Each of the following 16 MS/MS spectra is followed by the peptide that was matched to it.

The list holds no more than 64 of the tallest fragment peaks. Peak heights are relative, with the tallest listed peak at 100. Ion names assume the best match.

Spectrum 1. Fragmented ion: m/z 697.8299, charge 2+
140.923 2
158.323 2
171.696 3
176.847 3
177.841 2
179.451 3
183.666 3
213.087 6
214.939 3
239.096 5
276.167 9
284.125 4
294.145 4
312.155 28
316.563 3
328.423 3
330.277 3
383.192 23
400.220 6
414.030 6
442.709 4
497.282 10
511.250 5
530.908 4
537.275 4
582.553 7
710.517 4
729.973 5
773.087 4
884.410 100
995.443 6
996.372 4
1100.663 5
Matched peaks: 276.17: y2 +TR, 884.41: y8, 442.71: y8^2+, 213.09: b2 +DP, 312.16: b3 +V, 383.19: b4 +A, 511.25: b5 +Q, 995.44: y9-NH3, 294.15: b3-H2O
First choice: DPVAQPPPSDDTR [highly likely, 90%]
Cleavages seen: 5 of 12 | Protein: U4/U6.U5 tri-snRNP-associated protein 1 (Sart1, Q9Z315) | Position in protein: 461-473 | Protein's organism: Mus musculus

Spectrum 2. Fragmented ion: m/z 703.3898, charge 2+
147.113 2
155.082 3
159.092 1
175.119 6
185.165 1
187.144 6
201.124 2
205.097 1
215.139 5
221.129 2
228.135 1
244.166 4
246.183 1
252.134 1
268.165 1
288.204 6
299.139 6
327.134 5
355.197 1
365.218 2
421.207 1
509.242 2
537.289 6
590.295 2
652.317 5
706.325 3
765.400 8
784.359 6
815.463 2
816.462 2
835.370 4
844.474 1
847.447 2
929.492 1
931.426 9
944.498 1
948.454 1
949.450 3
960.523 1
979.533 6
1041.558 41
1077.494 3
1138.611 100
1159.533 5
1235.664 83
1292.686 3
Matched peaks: 175.12: y1 +R, 288.20: y2 +L, 815.46: y7, 944.50: y8 +E, 1041.56: y9 +P, 1138.61: y10 +P, 1235.66: y11 +P, 1292.69: y12 +G, 268.17: b3 +LGP, 365.22: b4 +P, 155.08: int GP, 252.13: int GPP, 421.21: int PPPE, 816.46: y7 iso1
First choice: LGPPPEGELVELR [almost certain, 99%]
Cleavages seen: 8 of 12 | Protein: Lysine-specific demethylase 4B (Kdm4b, Q91VY5) | Position in protein: 962-974 | Protein's organism: Mus musculus

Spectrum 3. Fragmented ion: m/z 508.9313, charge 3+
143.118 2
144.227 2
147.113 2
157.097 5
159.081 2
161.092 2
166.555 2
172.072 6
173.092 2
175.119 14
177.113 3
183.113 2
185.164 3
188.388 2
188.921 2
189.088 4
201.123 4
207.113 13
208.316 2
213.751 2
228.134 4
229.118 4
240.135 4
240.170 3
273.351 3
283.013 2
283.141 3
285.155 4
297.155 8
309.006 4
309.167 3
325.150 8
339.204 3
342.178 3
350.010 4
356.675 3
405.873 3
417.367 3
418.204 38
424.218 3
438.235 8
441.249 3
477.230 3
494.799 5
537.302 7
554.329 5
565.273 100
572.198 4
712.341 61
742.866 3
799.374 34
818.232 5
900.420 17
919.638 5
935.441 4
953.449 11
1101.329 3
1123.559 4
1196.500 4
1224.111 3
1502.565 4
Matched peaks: 175.12: y1 +R, 418.20: y3 +NE, 565.27: y4 +F, 283.14: y4^2+, 712.34: y5 +F, 356.68: y5^2+, 799.37: y6 +S, 900.42: y7 +T, 157.10: b2 +VG, 441.25: b5 +NLG, 554.33: b6 +L, 953.45: y8-H2O, 477.23: y8-H2O^2+, 1123.56: y10-H2O, 424.22: b5-NH3, 537.30: b6-NH3, 161.09: int TS-CO, 172.07: int GN, 173.09: int AT, 189.09: int TS, 228.13: int NL, 285.16: int GNL, 342.18: int GNLG
First choice: VGNLGLATSFFNER [almost certain, 99%]
Cleavages seen: 9 of 13

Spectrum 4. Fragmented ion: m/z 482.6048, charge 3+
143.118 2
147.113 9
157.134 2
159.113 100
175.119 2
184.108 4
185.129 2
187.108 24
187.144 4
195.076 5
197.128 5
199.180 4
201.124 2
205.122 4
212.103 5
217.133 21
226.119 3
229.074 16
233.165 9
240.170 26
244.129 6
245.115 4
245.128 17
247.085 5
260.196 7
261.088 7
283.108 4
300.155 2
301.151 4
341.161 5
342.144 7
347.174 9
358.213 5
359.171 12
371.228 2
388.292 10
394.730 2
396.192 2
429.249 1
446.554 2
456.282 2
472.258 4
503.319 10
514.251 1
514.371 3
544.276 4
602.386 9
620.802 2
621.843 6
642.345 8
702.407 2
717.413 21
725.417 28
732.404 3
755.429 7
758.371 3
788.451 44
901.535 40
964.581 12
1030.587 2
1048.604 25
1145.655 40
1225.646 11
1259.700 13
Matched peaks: 147.11: y1 +K, 260.20: y2 +L, 388.29: y3 +K, 503.32: y4 +D, 602.39: y5 +V, 717.41: y6 +D, 788.45: y7 +A, 394.73: y7^2+, 901.54: y8 +L, 1048.60: y9 +F, 1145.66: y10 +P, 1259.70: y11 +N, 187.11: b2 +SV, 301.15: b3 +N, 1030.59: y9-H2O, 621.84: y11-NH3^2+, 159.11: a2, 157.13: int LA-CO, 184.11: int NP-CO, 185.13: int LA, 212.10: int NP, 217.13: int PF-CO, 244.13: int DK, 245.13: int PF, 300.16: int LAD, 358.21: int PFL, 359.17: int NPF, 429.25: int PFLA, 456.28: int VDKL, 472.26: int NPFL, 544.28: int PFLAD
First choice: SVNPFLADVDKLK [almost certain, 99%]
Cleavages seen: 11 of 12 | Protein: Cytoskeleton-associated protein 5 (Ckap5, A2AGT5) | Position in protein: 474-486 | Protein's organism: Mus musculus

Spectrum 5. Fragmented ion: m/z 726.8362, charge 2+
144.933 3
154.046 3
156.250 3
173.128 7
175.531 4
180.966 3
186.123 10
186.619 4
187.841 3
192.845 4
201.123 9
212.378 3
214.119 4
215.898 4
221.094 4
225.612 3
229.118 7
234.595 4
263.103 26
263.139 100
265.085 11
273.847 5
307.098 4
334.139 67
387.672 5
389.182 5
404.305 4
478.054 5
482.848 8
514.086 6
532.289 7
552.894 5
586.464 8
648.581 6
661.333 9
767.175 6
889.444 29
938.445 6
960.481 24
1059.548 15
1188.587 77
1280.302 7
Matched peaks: 265.09: y2 +MD, 532.29: b4, 661.33: b5 +E, 889.44: b7 +LD, 960.48: b8 +A, 1059.55: b9 +V, 1188.59: b10 +E
First choice: RFLDELDAVEMD [almost certain, 99%]
Cleavages seen: 6 of 11 | Protein: DNA-directed RNA polymerases I and III subunit RPAC1 (Polr1c, P52432) | Position in protein: 335-346 | Protein's organism: Mus musculus

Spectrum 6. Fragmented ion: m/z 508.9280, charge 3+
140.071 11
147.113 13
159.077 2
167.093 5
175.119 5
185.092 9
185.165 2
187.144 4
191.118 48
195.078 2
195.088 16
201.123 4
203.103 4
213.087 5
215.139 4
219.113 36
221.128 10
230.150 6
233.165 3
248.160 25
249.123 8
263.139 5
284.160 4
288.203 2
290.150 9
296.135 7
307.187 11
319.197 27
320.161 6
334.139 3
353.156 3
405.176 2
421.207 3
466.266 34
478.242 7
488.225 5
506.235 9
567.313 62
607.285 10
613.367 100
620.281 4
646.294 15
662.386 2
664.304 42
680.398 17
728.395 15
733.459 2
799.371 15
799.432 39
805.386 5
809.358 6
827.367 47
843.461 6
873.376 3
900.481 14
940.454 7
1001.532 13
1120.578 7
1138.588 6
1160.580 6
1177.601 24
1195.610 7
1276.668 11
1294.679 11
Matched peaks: 147.11: y1 +K, 248.16: y2 +T, 319.20: y3 +A, 466.27: y4 +F, 567.31: y5 +T, 284.16: y5^2+, 680.40: y6 +L, 843.46: y7 +Y, 900.48: y8 +G, 1001.53: y9 +T, 1138.59: y10 +H, 1195.61: y11 +G, 1294.68: y12 +V, 230.15: y2-H2O, 662.39: y6-H2O, 1120.58: y10-H2O, 1177.60: y11-H2O, 1276.67: y12-H2O, 213.09: b2-H2O, 506.24: b5-H2O, 607.29: b6-H2O, 664.30: b7-H2O, 827.37: b8-H2O, 940.45: b9-H2O, 203.10: a2, 159.08: int TG, 167.09: int GH-CO, 187.14: int LT-CO, 191.12: int FA-CO, 195.09: int GH, 201.12: int TV, 215.14: int LT, 219.11: int FA, 221.13: int TF-CO, 249.12: int TF, 296.14: int GHT, 320.16: int TFA, 353.16: int GHTG, 421.21: int TFAT
First choice: ETVGHTGYLTFATK [almost certain, 99%]
Cleavages seen: 12 of 13 | Protein: tRNA (adenine(58)-N(1))-methyltransferase catalytic subunit TRMT61A (Trmt61a, Q80XC2) | Position in protein: 274-287 | Protein's organism: Mus musculus

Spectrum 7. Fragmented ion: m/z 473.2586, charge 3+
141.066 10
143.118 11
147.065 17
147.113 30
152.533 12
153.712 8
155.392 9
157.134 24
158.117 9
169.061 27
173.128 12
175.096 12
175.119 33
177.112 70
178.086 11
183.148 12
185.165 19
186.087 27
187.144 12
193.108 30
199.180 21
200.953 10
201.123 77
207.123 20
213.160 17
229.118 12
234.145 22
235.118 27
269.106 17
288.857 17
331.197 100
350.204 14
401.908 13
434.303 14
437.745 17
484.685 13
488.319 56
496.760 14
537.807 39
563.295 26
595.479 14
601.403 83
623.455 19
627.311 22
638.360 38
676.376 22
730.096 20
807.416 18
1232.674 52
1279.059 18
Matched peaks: 147.11: y1 +K, 234.15: y2 +S, 331.20: y3 +P, 638.36: y6 +GIH, 437.75: y8^2+ +HV, 537.81: y10^2+ +TV, 1232.67: y12 +GT, 186.09: b2 +AN, 169.06: b2-NH3
First choice: ANGTTVHVGIHPSK [almost certain, 99%]
Cleavages seen: 7 of 13

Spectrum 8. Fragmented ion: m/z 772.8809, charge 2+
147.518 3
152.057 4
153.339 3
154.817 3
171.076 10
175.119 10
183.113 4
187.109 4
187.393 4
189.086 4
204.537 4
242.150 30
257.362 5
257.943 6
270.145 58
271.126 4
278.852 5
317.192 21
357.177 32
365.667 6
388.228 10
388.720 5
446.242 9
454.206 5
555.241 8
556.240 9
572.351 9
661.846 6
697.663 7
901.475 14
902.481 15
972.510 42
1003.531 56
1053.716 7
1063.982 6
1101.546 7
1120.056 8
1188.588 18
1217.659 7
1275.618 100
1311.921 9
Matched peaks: 175.12: y1 +R, 317.19: y3 +AA, 388.23: y4 +A, 572.35: y6 +AL, 901.48: y9 +EAE, 972.51: y10 +A, 1101.55: y11 +E, 1188.59: y12 +S, 1275.62: y13 +S, 171.08: b2 +[+42.0106]-AG, 270.15: b3 +V, 357.18: b4 +S, 555.24: b6-H2O, 242.15: a3, 187.11: int VS, 902.48: y9 iso1
First choice: [+42.0106]-AGVSSEAEAEALAAAR [almost certain, 99%]
Cleavages seen: 10 of 15

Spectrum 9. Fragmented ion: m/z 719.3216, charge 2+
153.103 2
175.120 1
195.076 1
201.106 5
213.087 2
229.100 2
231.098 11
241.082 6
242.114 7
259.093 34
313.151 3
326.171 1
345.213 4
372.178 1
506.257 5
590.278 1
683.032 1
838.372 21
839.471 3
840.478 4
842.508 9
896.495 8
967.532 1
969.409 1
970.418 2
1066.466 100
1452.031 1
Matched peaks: 506.26: y5, 838.37: y8 +SNM, 969.41: y9 +M, 1066.47: y10 +P, 590.28: y11^2+ +I, 259.09: b2 +EE, 372.18: b3 +I, 241.08: b2-H2O, 231.10: a2, 201.11: int PM-CO, 229.10: int PM
First choice: EEIPMSNMGSNTK [highly likely, 90%]
Cleavages seen: 5 of 12 | Protein: Catenin delta-1 (Ctnnd1, P30999) | Position in protein: 886-898 | Protein's organism: Mus musculus

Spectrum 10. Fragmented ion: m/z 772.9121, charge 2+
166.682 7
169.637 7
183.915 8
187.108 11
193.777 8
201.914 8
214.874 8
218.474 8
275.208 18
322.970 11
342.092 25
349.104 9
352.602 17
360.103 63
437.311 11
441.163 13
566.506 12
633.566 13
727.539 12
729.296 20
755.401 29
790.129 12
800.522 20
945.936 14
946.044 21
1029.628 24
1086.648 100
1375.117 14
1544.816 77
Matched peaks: 275.21: y2 +KK, 800.52: y7, 1029.63: y10 +TGA, 1086.65: y11 +G, 360.10: b3 +EDD, 342.09: b3-H2O, 441.16: b4-H2O, 1544.82: precursor
First choice: EDDVGTGAGLLEIKK [highly likely, 90%]
Cleavages seen: 5 of 14 | Protein: T-complex protein 1 subunit gamma (Cct3, P80318) | Position in protein: 340-354 | Protein's organism: Mus musculus

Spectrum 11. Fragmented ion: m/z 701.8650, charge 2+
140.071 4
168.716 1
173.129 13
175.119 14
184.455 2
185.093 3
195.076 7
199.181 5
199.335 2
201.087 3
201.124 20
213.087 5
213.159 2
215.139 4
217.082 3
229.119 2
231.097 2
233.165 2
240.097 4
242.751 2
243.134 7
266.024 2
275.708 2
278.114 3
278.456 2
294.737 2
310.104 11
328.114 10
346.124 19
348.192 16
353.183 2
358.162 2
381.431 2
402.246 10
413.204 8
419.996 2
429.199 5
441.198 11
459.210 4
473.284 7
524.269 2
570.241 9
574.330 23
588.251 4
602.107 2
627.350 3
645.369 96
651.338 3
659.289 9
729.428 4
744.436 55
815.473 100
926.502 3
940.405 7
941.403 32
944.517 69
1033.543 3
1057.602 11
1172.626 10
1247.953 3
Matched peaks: 175.12: y1 +R, 402.25: y3 +VQ, 473.28: y4 +A, 574.33: y5 +T, 645.37: y6 +A, 744.44: y7 +V, 815.47: y8 +A, 944.52: y9 +E, 1057.60: y10 +L, 1172.63: y11 +D, 231.10: b2 +ET, 346.12: b3 +D, 459.21: b4 +L, 588.25: b5 +E, 659.29: b6 +A, 926.50: y9-H2O, 213.09: b2-H2O, 328.11: b3-H2O, 441.20: b4-H2O, 570.24: b5-H2O, 201.09: int EA, 201.12: int DL-CO, 215.14: int LE-CO, 217.08: int TD, 229.12: int DL, 243.13: int LE, 358.16: int DLE, 429.20: int DLEA
First choice: ETDLEAVATAVQR [almost certain, 99%]
Cleavages seen: 10 of 12

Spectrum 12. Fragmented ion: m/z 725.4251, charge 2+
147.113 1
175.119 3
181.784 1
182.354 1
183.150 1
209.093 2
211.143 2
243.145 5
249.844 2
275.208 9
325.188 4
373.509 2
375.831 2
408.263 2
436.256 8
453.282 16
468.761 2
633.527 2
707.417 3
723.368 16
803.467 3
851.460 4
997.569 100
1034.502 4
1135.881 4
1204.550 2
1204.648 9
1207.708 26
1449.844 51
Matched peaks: 147.11: y1 +K, 275.21: y2 +K, 803.47: y8, 997.57: y10 +PP, 1207.71: y12 +PL, 243.15: b2 +KN, 453.28: b4 +PL, 436.26: b4-NH3, 1449.84: precursor, 183.15: int PL-CO, 211.14: int PL, 325.19: int NPL
First choice: KNPLPPSVGVADKK [highly likely, 90%]
Cleavages seen: 5 of 13 | Protein: SERPINE1 mRNA-binding protein 1 (Serbp1, Q9CY58) | Position in protein: 79-92 | Protein's organism: Mus musculus

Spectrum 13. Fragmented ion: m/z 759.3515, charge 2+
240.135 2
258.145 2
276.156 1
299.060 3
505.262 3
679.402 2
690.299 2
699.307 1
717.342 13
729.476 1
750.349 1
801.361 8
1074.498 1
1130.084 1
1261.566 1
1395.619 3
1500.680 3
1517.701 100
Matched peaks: 276.16: y2 +EK, 505.26: y4 +TQ, 717.34: y6 +PD, 1074.50: y9 +EEV, 258.15: b2 +KE, 801.36: b7, 240.14: b2-H2O, 750.35: precursor-H2O^2+, 1517.70: precursor
First choice: KEGEEEVPDTQEK [highly likely, 90%]
Cleavages seen: 5 of 12 | Protein: Mitotic deacetylase associated SANT domain protein (Mideas, E9Q2I4) | Position in protein: 932-944 | Protein's organism: Mus musculus

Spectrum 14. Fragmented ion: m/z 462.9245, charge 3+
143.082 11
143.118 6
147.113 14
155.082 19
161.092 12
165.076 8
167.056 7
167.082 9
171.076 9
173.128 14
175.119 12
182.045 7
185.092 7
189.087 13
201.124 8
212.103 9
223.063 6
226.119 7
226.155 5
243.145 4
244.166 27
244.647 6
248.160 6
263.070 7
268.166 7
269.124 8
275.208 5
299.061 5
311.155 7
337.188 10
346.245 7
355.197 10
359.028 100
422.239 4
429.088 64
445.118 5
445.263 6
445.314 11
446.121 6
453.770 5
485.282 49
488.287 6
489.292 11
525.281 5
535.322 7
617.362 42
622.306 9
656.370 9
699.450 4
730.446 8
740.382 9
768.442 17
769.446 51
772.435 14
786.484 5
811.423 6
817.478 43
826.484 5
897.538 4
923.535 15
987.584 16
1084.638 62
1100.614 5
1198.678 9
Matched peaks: 147.11: y1 +K, 275.21: y2 +K, 346.25: y3 +A, 445.31: y4 +V, 617.36: y6 +GD, 730.45: y7 +I, 817.48: y8 +S, 987.58: y10 +GI, 1084.64: y11 +P, 1198.68: y12 +N, 189.09: b2 +ST, 171.08: b2-H2O, 161.09: a2, 268.17: int PGI, 269.12: int NPG, 355.20: int PGIS
First choice: STNPGISIGDVAKK [almost certain, 99%]
Cleavages seen: 10 of 13 | Protein: High mobility group protein B3 (Hmgb3, O54879) | Position in protein: 113-126 | Protein's organism: Mus musculus

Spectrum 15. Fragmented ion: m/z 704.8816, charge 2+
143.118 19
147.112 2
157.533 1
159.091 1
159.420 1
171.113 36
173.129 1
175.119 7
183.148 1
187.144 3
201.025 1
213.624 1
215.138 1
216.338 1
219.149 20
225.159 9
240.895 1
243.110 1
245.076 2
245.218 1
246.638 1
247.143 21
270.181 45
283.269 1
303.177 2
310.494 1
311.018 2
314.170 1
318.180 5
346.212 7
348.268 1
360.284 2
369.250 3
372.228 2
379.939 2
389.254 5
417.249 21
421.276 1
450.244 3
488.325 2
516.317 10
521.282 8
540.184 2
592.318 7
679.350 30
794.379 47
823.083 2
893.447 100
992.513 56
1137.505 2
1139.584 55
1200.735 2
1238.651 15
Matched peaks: 175.12: y1 +R, 303.18: y2 +Q, 450.24: y3 +F, 521.28: y4 +A, 592.32: y5 +A, 679.35: y6 +S, 794.38: y7 +D, 893.45: y8 +V, 992.51: y9 +V, 1139.58: y10 +F, 1238.65: y11 +V, 171.11: b2 +AV, 270.18: b3 +V, 417.25: b4 +F, 516.32: b5 +V, 143.12: a2, 389.25: a4, 488.33: a5, 219.15: int VF-CO, 247.14: int VF, 314.17: int VVD, 346.21: int VVF
First choice: AVVFVVDSAAFQR [almost certain, 99%]
Cleavages seen: 11 of 12 | Protein: Signal recognition particle receptor subunit beta (Srprb, P47758) | Position in protein: 136-148 | Protein's organism: Mus musculus

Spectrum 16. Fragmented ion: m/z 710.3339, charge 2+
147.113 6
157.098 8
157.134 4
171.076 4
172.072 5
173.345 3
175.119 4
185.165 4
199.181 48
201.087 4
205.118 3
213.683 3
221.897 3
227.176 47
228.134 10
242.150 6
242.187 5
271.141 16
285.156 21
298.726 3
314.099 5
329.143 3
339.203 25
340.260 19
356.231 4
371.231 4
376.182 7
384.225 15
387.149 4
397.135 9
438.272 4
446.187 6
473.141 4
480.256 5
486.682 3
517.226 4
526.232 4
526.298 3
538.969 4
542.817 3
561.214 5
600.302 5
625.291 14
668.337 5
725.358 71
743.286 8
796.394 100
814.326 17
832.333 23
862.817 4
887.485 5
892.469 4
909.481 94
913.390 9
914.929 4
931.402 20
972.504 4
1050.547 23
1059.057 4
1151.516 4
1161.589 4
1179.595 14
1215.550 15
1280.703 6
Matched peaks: 205.12: y2 +VS, 376.18: y4 +NG, 561.21: b5, 832.33: b8 +EAA, 931.40: b9 +V, 1215.55: b12 +LNG, 314.10: b3-H2O, 743.29: b7-H2O, 814.33: b8-H2O, 913.39: b9-H2O
First choice: EDSTQEAAVLNGVS [highly likely, 90%]
Cleavages seen: 5 of 13 | Protein: RNA-binding protein FXR1 (Fxr1, Q61584) | Position in protein: 664-677 | Protein's organism: Mus musculus

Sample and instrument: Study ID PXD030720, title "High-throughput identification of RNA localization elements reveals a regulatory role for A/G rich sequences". Species sampled: Mus musculus. Proteins were subjected to digestion with trypsin. Instrument | Q Exactive HF. Processing: isotope clusters collapsed and converted to charge 1; other peaks left as measured.